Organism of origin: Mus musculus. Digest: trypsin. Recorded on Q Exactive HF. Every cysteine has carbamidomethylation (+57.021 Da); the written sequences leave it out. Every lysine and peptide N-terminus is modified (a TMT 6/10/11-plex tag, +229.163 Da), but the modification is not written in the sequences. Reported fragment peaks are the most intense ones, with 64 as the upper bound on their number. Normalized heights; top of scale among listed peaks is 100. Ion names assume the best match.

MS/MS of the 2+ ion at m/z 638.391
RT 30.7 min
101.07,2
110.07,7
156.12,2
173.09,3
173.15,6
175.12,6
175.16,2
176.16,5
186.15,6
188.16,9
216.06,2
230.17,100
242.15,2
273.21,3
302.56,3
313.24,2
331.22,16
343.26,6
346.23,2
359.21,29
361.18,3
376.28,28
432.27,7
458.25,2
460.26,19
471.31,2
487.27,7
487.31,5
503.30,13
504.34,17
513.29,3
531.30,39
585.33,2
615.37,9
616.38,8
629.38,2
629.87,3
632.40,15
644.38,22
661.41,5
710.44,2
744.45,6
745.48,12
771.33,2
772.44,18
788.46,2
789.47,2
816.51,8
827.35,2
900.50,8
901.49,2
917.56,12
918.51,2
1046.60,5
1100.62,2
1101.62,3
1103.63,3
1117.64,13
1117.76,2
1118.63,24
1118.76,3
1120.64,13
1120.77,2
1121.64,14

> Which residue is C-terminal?
Residue: lysine (K).

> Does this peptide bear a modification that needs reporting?
No modifications to list.

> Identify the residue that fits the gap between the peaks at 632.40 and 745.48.
For a gap of 113.08, the match is leucine or isoleucine (L/I), with residue mass 113.08.

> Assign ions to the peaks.
tag ion 230.17 | b3 531.30 | b1 359.21 | y1 376.28 | b4 644.38 | b2 460.26 | b5 772.44 | y2 504.34 | a1 331.22 | y3 632.40 | a3 503.30 | y4 745.48 | y6 917.56 | y3-NH3 615.37 | b6 900.50 | y5 816.51 | a2 432.27 | a5 744.45 | y2-NH3 487.31 | TA internal 173.09 | b3-H2O 513.29 | precursor-NH3++ 629.87 | precursor-H2O++ 629.38 | LQ internal 242.15 | imm. Q 101.07

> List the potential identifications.
ETALQQK
Match probability: 99%

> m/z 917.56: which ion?
m/z 917.56 corresponds to y6, i.e. the last 6 residues (TALQQK), charge 1+.

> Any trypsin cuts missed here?
No site was missed.